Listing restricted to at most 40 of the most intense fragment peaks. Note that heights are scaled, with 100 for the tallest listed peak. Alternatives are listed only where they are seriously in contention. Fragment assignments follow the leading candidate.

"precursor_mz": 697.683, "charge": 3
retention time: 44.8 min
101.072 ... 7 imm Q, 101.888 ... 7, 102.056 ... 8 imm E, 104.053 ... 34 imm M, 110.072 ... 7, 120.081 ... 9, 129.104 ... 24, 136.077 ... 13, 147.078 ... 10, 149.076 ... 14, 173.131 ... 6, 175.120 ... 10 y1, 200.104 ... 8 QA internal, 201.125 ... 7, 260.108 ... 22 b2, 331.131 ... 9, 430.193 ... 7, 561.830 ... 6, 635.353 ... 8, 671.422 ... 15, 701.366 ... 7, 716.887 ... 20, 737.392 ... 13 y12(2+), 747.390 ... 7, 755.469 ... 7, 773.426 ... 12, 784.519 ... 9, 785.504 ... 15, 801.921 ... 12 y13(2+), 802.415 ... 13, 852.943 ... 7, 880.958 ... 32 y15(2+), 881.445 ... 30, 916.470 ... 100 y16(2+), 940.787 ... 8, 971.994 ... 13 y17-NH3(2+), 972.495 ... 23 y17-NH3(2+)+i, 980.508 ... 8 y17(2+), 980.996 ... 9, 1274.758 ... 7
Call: MQAGTEEIEEMIGRLVER (high)
Monoisotopic mass: 2090.0136 Da; Intensity explained: 50%; Cleavages seen: 6 of 17; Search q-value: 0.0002; Source protein: DnaD-like protein (DEACI_2524, A0A8S0WPD7); Protein positions: 65-82; Organism: Acididesulfobacillus acetoxydans; Measured neutral mass: 2090.027 Da; Order not fixed by the main ion series: G4-T5, E7-E17

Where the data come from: Species sampled: Acididesulfobacillus acetoxydans. Sample conditions: strain: DSM 29876; material: cells; medium: anoxic basal medium with glycerol and yeast extract; time: mid-exponential phase; treatment: nitrate as electron acceptor (20 mM nitrate). Cleaved with trypsin. MS/MS on Orbitrap Exploris 480, fragmentation by HCD.